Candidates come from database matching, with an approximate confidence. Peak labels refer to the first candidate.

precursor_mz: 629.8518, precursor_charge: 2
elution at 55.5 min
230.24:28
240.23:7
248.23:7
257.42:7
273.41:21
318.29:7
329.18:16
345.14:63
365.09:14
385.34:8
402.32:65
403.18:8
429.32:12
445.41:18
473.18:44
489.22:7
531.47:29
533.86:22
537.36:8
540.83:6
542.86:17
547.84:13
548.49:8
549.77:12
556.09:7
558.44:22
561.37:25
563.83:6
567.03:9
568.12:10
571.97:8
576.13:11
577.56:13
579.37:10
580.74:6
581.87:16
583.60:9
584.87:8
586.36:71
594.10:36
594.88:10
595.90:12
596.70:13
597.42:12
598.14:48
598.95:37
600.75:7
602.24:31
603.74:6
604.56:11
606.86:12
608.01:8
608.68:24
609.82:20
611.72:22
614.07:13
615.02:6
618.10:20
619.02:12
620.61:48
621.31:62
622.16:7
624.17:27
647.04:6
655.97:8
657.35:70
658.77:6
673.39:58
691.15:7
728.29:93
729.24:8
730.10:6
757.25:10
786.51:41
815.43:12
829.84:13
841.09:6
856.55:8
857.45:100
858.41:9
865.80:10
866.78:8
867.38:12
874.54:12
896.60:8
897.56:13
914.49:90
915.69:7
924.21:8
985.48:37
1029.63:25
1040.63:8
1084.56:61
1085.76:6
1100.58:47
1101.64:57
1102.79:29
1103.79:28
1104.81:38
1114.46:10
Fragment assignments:
345.14	b1
402.32	y3
403.18	y3 M+1
473.18	b2
586.36	b3
602.24	y5
621.31	p-H2O 2+
657.35	b4
673.39	y6
728.29	b5
729.24	b5 M+1
786.51	y7
857.45	b6
858.41	b6 M+1
896.60	y8-H2O
914.49	y8
915.69	y8 M+1
985.48	b7
1084.56	b8
Candidate: (+229.16)-DQLAAEQVR
Certainty: very strong
Calculated mass: 1257.6880 Da; Precursor error: +0.8 ppm; Share of listed intensity explained: 43%; Cleavages seen: 8 of 8

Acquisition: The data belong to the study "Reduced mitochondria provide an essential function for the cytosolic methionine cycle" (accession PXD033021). Organism of origin: Paratrimastix pyriformis. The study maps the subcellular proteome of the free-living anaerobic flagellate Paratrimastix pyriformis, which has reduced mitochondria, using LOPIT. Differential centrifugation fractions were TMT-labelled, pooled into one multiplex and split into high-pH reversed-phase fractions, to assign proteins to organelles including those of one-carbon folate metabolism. enzyme=trypsin. Acquired on Orbitrap Fusion with CID. Fragment tolerance: 0.5 m/z.